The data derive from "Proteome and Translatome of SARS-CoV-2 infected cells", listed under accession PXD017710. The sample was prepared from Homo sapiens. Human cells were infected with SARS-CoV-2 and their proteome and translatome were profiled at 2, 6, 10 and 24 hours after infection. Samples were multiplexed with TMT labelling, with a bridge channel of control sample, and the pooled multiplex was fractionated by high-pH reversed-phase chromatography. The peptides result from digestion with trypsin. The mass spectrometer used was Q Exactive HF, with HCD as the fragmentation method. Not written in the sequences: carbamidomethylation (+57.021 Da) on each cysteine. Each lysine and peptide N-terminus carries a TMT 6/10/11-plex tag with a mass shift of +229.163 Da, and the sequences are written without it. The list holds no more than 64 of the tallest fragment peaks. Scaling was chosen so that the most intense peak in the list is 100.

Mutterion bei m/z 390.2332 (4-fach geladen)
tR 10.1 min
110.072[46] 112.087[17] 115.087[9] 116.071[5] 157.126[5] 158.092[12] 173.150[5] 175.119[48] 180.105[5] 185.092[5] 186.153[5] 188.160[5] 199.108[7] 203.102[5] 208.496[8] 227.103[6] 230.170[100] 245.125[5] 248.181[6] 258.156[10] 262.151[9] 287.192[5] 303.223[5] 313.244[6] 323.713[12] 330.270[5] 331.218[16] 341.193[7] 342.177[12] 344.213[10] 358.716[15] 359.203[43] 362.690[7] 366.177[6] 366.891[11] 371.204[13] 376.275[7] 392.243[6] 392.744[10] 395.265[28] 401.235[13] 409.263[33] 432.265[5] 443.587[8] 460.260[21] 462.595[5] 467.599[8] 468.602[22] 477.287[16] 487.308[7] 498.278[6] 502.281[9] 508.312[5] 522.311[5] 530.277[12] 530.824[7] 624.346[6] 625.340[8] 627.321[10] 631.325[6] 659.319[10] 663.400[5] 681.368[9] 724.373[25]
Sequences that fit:
1. TEKPERPSR (prob. 0.99)
Mods: only the fixed ones; Monoisotopic mass: 1556.9040 Da; Mass error: -0.2 ppm; Share of listed intensity explained: 52%; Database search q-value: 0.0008; Protein match: Kinesin-like protein KIF23 (KIF23, Q02241); Residues: 663-671; Order taken from the database: P4-E5
Marked peaks: 230.170 tag ion, 175.119 y1, 359.203 y3, 409.263 b3(2+), 724.373 y6-17, 460.260 b2, 112.087 imm(R-17), 331.218 b1, 371.204 y6(2+), 158.092 y1-17, 342.177 y3-17, 366.891 y7(3+), 258.156 y4(2+), 627.321 y5-17, 262.151 y2, 341.193 y3-18, 362.690 y6-17(2+), 498.278 y4-17, 432.265 a2, 522.311 b5(2+), 303.223 a1, 180.105 y3(2+), 245.125 y2-17